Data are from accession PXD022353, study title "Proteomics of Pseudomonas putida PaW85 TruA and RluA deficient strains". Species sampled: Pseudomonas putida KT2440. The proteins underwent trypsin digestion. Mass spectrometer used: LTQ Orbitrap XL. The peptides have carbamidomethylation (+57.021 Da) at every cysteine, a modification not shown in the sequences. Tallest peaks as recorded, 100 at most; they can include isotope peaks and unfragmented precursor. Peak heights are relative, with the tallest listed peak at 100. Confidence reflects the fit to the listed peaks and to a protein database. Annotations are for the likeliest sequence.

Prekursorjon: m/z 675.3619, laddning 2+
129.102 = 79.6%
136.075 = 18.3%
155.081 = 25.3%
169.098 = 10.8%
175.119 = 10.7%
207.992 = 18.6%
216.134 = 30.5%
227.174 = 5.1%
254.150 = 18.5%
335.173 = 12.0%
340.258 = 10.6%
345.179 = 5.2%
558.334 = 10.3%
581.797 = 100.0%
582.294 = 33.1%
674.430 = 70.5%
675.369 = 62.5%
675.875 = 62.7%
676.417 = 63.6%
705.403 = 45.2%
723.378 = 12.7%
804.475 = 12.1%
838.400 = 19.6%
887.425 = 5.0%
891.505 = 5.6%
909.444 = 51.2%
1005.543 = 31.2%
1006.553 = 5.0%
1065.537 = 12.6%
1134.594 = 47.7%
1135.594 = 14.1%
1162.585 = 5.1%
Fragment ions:
175.119,y1 +R
558.334,y5
705.403,y6 +F
804.475,y7 +V
891.505,y8 +S
1005.543,y9 +N
1134.594,y10 +E
216.134,b2 +SK
345.179,b3 +E
1006.553,y9 13C
1135.594,y10 13C
Top hit: SKENSVFALAQR - almost certain, 99%
Modifications: none
Formula: C58H96N18O19
Calculated mass: 1348.7099 Da
Mass error: -0.5 ppm
Bonds covered: 7 of 11
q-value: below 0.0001
Source protein: Probable efflux pump membrane transporter TtgB (ttgB, Q88N31)
Protein's organism: Pseudomonas putida
Order not fixed by the main ion series: S1-K2, A8-Q11
Probably co-isolated: GMPGVADAQYVSR [z=2] - y6 723.378, y7 838.400, y8 909.444, y10 1065.537, y11 1162.585